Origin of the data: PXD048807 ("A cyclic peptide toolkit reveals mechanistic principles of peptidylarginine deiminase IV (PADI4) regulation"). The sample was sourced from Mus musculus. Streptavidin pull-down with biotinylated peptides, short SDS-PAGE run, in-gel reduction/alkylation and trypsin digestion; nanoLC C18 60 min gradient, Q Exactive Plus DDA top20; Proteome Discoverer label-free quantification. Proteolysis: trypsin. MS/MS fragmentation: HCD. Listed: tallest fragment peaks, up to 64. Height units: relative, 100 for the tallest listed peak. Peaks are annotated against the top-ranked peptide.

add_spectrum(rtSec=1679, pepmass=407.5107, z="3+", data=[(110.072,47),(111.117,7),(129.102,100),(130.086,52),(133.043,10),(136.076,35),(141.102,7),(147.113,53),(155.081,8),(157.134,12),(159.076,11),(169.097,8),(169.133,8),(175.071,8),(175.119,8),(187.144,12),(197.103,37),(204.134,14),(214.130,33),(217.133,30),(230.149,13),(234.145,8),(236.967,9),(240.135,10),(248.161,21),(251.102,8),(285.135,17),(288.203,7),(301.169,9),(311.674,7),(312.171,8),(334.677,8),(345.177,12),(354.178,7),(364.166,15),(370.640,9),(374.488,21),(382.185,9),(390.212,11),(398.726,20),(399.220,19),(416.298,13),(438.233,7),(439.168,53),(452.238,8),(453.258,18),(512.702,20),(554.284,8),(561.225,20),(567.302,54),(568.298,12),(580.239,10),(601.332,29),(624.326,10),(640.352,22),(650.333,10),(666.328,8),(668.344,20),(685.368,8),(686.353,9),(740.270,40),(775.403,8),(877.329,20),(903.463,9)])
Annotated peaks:
147.113,y1
204.134,y2
364.166,y3
580.239,y5
740.270,y6
370.640,y6^2
877.329,y7
439.168,y7^2
512.702,y8^2
561.225,y9^2
374.488,y9^3
129.102,y1-18
130.086,y1-17
169.133,a2
382.185,int. PFH
110.072,imm. H
133.043,imm. C(cam)
ID: VPFHC(+57.02)SEC(+57.02)GK (0.99)
Error: -0.9 ppm
Intensity explained: 43%
Cleavages seen: 8 of 9
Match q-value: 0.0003
From protein: Flt3-interacting zinc finger protein 1 (Fiz1, Q9WTJ4)
Position in protein: 27-36
Protein's organism: Mus musculus
Residues the ladder does not order: S6-E7